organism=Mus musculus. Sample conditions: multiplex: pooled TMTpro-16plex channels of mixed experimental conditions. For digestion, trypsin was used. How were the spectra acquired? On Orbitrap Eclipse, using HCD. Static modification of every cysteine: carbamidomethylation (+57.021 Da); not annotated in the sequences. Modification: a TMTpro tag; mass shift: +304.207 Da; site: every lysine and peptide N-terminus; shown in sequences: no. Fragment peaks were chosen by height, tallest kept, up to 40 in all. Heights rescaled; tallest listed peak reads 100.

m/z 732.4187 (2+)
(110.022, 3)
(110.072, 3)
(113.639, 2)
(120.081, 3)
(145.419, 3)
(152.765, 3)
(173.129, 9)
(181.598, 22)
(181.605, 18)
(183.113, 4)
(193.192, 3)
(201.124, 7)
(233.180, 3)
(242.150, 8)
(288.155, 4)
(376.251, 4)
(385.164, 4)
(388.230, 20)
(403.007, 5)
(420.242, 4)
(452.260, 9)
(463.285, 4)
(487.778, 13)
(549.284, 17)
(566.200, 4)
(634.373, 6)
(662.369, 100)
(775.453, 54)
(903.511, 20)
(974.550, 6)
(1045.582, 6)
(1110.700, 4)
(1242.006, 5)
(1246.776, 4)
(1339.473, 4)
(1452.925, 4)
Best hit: DELLQAALSLS
Match confidence: 0.99
PTMs: only the fixed ones | Mass error: +1.7 ppm | Bond coverage: 7 of 10 | Termini: one end was not made by the enzyme | Order not fixed by the main ion series: L8-S11
Peak annotations:
b1 +D 420.242
b2 +E 549.284
b3 +L 662.369
b4 +L 775.453
b5 +Q 903.511
b6 +A 974.550
b7 +A 1045.582
y2-H2O 201.124
y3-H2O 288.155
a3 634.373
internal LQ 242.150